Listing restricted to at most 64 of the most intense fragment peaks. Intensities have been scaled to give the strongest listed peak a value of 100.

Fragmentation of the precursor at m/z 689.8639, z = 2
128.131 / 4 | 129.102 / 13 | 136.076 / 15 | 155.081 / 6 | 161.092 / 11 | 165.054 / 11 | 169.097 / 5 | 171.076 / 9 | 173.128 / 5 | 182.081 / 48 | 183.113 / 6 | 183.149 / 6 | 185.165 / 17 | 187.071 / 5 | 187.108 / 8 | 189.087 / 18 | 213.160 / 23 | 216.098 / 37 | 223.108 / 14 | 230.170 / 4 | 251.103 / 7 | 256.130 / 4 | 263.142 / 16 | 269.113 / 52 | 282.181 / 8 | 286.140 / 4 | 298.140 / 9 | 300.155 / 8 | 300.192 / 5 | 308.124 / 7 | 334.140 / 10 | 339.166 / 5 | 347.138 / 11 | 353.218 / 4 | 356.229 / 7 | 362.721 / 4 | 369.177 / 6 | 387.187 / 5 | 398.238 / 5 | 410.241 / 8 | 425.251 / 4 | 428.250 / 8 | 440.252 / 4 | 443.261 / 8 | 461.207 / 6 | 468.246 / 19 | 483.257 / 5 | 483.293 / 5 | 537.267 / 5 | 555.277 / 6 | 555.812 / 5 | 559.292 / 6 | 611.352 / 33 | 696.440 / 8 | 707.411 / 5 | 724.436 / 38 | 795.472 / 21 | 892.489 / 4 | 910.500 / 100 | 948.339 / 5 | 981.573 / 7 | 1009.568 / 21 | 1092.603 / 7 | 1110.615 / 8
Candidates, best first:
* KINSPAIADVTSY, 99%
Mods: none; Calculated mass: 1377.7140 Da; Precursor mass error: -0.5 ppm; Explained intensity: 64%; Protein match: RNA helicase (C24H12.4, O17157); Taxon: Caenorhabditis elegans; Order not fixed by the main ion series: K1-N3, P5-A6
Identified fragments: 136.076 [immonium Y], 161.092 [int TS-CO], 169.097 [int PA], 171.076 [int TS-H2O], 182.081 [y1], 187.071 [int AD], 189.087 [int TS], 251.103 [y2-H2O], 256.130 [int SPA], 269.113 [y2], 282.181 [int PAI], 286.140 [int ADV], 300.155 [int IAD], 353.218 [int PAIA], 356.229 [b3], 362.721 [b7++], 387.187 [int ADVT], 398.238 [b8++], 425.251 [b4-H2O], 443.261 [b4], 468.246 [int PAIAD], 555.812 [b11++], 611.352 [b6], 696.440 [a7], 707.411 [b7-NH3], 724.436 [b7], 795.472 [b8], 892.489 [b9-H2O], 910.500 [b9], 981.573 [a10], 1009.568 [b10], 1092.603 [b11-H2O], 1110.615 [b11]

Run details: The analysed material came from Caenorhabditis elegans. Conditions of this sample: strain: syp-4::ha(ie29); gfp::cosa-1(meIs8); genotype: HA-tagged SYP-4, GFP-tagged COSA-1; material: meiotic nuclei from germline; time: young adult (48 hours after L1); medium: peptone-enriched nematode growth medium with E. coli OP50; treatment: bait: anti-HA antibody (SYP-4::HA); extract: anti-HA immunoprecipitation, in-gel digestion. Digestion of the proteins employed chymotrypsin.